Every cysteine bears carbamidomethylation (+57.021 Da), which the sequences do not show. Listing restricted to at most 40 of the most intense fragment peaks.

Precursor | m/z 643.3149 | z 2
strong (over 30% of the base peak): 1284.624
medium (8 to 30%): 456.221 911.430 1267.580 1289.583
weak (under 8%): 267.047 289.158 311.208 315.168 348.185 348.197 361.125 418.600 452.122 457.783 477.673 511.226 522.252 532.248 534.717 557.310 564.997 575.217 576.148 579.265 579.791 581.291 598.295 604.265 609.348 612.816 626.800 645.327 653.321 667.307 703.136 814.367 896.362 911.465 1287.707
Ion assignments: 289.16 y3 +GGR, 532.25 y5 +NE, 814.37 y9, 911.43 y10 +P, 456.22 y10++, 311.21 b3-CH4SO
Interpretation: M[+15.9949]VKPPAGGNEGGR
Estimated confidence: very likely
Theoretical neutral mass: 1284.6245 Da
Precursor mass error: -7.2 ppm
Share of listed intensity explained: 19%
Cleavages seen: 4 of 12
Taxon: Caulobacter vibrioides
Precursor neutral mass: 1284.615 Da
Order not fixed by the main ion series: M1-K3, P5-G8, N9-E10, G11-R13

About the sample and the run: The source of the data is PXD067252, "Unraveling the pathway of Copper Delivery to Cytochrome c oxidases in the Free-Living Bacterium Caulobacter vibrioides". The analysed material came from Caulobacter vibrioides NA1000. Sample details: strain: NA1000; material: whole cells. Protein digestion was performed with trypsin. What were the spectra measured on? timsTOF Pro.